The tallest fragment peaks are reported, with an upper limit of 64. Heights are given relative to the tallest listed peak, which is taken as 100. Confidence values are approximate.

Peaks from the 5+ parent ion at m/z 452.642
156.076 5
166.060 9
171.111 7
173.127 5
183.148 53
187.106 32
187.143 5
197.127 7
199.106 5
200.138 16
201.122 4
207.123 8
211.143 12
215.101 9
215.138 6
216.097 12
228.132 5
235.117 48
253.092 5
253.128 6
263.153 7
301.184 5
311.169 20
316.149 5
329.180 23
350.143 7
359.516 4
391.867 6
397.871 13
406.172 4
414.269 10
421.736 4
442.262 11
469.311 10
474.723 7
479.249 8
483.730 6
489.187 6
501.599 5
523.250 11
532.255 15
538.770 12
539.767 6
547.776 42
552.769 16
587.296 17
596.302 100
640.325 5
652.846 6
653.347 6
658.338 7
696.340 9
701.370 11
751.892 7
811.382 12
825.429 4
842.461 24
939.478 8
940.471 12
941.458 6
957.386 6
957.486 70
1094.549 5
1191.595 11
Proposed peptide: ITNITDVTPIPHN(+0.98)GC(+57.02)RPPKK (very strong, 99%)
Modified residues: deamidation on N13 and carbamidomethylation on C15; Backbone bonds with an ion: 12 of 19; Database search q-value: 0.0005; Neutral mass: 2258.174 Da; Order taken from the database: I1-T2, T5-D6, G14-R16, P17-K20
Fragment annotation:
- y10^2, 596.302
- y8, 957.486
- int PI-CO, 183.148
- int PH, 235.117
- y9^2, 547.776
- int DV-CO, 187.106
- y7, 842.461
- b3, 329.180
- b3-H2O, 311.169
- int NI-CO, 200.138
- y10^3, 397.871
- int TN, 216.097
- int PI, 211.143
- y8-NH3, 940.471
- y12^2, 701.370
- y10, 1191.595
- b4, 442.262
- a4, 414.269
- y4, 469.311
- int DV, 215.101
- y8^2, 479.249
- int PH-CO, 207.123
- y13^2, 751.892
- int TP-CO, 171.111
- b6, 658.338
- b2-H2O, 197.127
- int PHN(+0.98), 350.143
- b2, 215.138
- y11^2 iso1, 653.347
- y11^2, 652.846
- int N(+0.98)GC(+57.02)R, 489.187
- int TP, 199.106
- int HN(+0.98), 253.092
- int NI, 228.132
- y9, 1094.549
- a2, 187.143
- a3, 301.184
- int VT-CO, 173.127
- int TDV, 316.149
- b6-H2O, 640.325
- y13^3, 501.599
- y7^2, 421.736
- y7-NH3, 825.429
- int VT, 201.122

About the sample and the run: Peptides were produced with trypsin as the protease. Fragment spectra were generated by HCD and measured on Orbitrap Fusion Lumos.